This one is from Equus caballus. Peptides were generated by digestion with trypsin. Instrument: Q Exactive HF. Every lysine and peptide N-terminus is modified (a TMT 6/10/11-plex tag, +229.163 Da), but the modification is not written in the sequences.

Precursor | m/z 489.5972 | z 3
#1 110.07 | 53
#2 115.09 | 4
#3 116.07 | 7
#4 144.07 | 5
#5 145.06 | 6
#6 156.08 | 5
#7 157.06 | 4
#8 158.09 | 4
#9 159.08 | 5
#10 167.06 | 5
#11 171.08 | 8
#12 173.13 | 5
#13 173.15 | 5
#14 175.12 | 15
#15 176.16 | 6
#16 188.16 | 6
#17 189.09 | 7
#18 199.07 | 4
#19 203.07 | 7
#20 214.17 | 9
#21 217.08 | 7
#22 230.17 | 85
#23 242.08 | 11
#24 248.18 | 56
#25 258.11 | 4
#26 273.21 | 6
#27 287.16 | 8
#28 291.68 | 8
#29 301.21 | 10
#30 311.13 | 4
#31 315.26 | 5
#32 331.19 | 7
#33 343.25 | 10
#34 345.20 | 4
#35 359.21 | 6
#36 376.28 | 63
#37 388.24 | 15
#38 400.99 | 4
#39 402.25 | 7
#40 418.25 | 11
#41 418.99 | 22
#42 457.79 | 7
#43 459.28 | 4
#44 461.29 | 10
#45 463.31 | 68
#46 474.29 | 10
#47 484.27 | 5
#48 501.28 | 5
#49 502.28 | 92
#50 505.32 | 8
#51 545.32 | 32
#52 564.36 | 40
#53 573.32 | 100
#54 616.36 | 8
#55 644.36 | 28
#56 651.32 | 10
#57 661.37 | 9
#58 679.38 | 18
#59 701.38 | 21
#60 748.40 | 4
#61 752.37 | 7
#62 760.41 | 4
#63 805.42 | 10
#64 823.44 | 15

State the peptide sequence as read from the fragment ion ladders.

For precursor m/z 489.5972 and charge 3+: neutral mass 1465.770 Da.

The y ladder begins at 19.018 (water plus a proton) and is read from the C-terminus:
y1 376.28: +357.26 = K(+229.16)
y2 463.31: +87.03 = S
y3 564.36: +101.05 = T
y4 679.38: +115.02 = D
y6 823.44: +144.06 = tentatively G + S, order unknown
Last y ion to whole peptide (MH+): 643.34 = a gap that this step does not resolve

b ladder (N-terminus first), start = proton (1.007):
b1 301.21: +300.20 = A with the terminal +229.16
b2 388.24: +87.03 = S
b3 502.28: +114.04 = N
b4 573.32: +71.04 = A
b5 644.36: +71.04 = A
b6 701.38: +57.02 = G

Across the two ladders, b 701.38 to the complement of y 679.38: 87.02 = S

The matched sequence, ASNAAGSDTSK, has a theoretical mass of 1465.778 Da.

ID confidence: 0.99
Assigned peaks: 573.32 (b4) | 502.28 (b3) | 230.17 (tag ion) | 463.31 (y2) | 376.28 (y1) | 564.36 (y3) | 545.32 (a4) | 644.36 (b5) | 701.38 (b6) | 679.38 (y4) | 823.44 (y6) | 388.24 (b2) | 474.29 (a3) | 805.42 (y6-H2O) | 301.21 (b1) | 661.37 (y4-H2O) | 616.36 (a5) | 171.08 (TS-H2O internal) | 203.07 (SD internal) | 189.09 (TS internal) | 217.08 (DT internal) | 331.19 (y4-H2O(2+)) | 145.06 (GS internal) | 273.21 (a1) | 484.27 (b3-H2O) | 199.07 (DT-H2O internal) | 748.40 (y5-H2O)